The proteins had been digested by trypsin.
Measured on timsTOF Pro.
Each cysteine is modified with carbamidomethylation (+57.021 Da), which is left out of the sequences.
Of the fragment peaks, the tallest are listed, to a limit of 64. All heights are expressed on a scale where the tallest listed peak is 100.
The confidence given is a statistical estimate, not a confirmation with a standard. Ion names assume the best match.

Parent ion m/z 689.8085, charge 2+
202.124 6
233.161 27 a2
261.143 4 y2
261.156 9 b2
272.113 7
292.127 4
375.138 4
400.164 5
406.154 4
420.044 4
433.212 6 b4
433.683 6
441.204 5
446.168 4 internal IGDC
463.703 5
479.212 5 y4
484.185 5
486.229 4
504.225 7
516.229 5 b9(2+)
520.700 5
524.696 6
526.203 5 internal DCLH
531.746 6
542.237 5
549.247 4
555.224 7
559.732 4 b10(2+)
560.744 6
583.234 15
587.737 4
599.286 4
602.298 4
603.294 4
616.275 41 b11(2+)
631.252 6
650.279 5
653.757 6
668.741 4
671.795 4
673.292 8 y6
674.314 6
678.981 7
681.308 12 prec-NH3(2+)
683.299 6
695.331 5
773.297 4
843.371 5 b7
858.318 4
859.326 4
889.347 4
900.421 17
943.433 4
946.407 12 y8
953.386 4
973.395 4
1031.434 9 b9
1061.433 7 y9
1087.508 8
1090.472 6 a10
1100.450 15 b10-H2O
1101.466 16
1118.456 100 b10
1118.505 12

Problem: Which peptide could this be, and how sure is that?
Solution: FIGDCLHGMSLE (confidence 99%)

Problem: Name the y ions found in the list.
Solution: y2, y4, y6, y8 and y9.

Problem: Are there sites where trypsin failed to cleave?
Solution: The peptide contains none.

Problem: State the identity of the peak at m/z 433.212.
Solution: The identity of the m/z 433.212 peak is b4: the first 4 residues (FIGD), charge 1+.